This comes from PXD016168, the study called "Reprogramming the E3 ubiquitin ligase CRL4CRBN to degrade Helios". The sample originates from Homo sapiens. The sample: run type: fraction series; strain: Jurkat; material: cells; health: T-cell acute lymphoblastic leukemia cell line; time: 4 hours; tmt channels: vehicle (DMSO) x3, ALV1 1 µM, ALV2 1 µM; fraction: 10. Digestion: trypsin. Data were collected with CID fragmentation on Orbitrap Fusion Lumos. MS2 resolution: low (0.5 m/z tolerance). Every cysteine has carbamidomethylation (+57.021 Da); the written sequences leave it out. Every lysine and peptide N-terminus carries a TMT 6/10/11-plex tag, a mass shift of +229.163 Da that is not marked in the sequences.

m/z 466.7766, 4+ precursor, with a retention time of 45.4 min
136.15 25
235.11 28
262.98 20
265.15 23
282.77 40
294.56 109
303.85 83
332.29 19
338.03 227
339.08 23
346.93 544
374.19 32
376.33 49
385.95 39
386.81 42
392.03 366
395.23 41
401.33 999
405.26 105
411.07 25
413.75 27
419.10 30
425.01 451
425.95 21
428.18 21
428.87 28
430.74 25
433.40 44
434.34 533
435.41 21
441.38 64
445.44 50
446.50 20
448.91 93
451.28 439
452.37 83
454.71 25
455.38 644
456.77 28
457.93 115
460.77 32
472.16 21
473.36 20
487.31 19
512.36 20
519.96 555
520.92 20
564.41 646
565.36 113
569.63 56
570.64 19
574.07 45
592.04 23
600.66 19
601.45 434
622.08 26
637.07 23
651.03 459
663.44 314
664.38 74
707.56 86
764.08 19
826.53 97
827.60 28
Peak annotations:
y2 +YR: 338.03
y3 +L: 451.28
y4 +I: 564.41
y5 +V: 663.44
y6 +Y: 826.53
y6++: 413.75
b1++ +K: 294.56
b3++ +QG: 386.81
b4++ +H: 455.38
b5++ +E: 519.96
b5+++: 346.93
b6++ +Y: 601.45
b6+++: 401.33
b7++ +V: 651.03
b8++ +I: 707.56
imm. Y: 136.15
y3 13C: 452.37
y4 13C: 565.36
y5 13C: 664.38
y6 13C: 827.60
Peptide: KQGHEYVILYR
Confidence in the match: near certain
Close rivals: n/a
Mods: only the fixed ones
Calculated mass: 1863.0772 Da
Error: +0.0 ppm
Explained intensity: 68%
Bonds covered: 8 of 10
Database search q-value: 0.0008
Taxon: Homo sapiens
Measured neutral mass: 1863.077 Da